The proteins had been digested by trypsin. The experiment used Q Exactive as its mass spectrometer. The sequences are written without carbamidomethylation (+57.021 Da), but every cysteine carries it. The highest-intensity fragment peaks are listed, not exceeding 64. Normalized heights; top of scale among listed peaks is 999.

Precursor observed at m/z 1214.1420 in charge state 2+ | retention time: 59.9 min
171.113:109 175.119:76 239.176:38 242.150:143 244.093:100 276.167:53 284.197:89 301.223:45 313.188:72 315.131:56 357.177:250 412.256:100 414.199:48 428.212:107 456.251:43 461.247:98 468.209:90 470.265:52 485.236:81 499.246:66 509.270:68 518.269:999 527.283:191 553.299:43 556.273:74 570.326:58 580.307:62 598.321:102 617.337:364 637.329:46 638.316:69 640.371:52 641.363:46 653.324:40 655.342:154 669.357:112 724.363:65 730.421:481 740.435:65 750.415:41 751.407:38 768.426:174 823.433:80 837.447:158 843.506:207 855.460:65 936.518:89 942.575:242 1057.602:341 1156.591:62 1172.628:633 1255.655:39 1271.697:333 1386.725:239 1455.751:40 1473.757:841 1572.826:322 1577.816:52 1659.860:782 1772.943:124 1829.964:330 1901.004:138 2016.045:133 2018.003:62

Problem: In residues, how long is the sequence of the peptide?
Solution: The peptide is 24 residues long.

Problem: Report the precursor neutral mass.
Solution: Take the m/z, subtract 1.00728, multiply what remains by 2, and you get 2426.269 Da.

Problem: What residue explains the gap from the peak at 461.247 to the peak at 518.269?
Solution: Gap: 57.022 | Match: glycine (G) | Residue mass: 57.021

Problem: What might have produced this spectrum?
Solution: VALQDAGLSVSDVN[+0.9840]DVILVGGQTR
Posterior probability: 99%

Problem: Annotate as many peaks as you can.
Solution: 171.113 [b2], 175.119 [y1], 242.150 [LQ internal], 244.093 [QD internal], 276.167 [y2], 284.197 [b3], 313.188 [ALQ internal], 315.131 [QDA internal], 357.177 [LQD internal], 412.256 [b4], 428.212 [ALQD internal], 461.247 [y4], 509.270 [b5-H2O], 518.269 [y5], 527.283 [b5], 570.326 [a6], 580.307 [b6-H2O], 598.321 [b6], 617.337 [y6], 637.329 [b7-H2O], 638.316 [b7-NH3], 655.342 [b7], 730.421 [y7], 740.435 [a8], 750.415 [b8-H2O], 751.407 [b8-NH3], 768.426 [b8], 837.447 [b9-H2O], 843.506 [y8], 855.460 [b9], 936.518 [b10-H2O], 942.575 [y9], 1057.602 [y10], 1156.591 [b12], 1172.628 [y11], 1255.655 [b13], 1271.697 [y12], 1386.725 [y13], 1455.751 [y14-H2O], 1473.757 [y14], 1572.826 [y15], 1659.860 [y16], 1772.943 [y17], 1829.964 [y18], 1901.004 [y19], 2016.045 [y20]

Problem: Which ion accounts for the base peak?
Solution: That peak, m/z 518.269, is y5: the last 5 residues (GGQTR), charge 1+.

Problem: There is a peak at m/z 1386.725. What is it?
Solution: The identity of the m/z 1386.725 peak is y13: the last 13 residues (DVNDVILVGGQTR), charge 1+.

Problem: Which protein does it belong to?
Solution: Chaperone protein DnaK (dnaK, Q7N8Y4), residues 322 to 345.

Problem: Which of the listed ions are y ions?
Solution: y1, y2, y4, y5, y6, y7, y8, y9, y10, y11, y12, y13, y14, y15, y16, y17, y18, y19 and y20.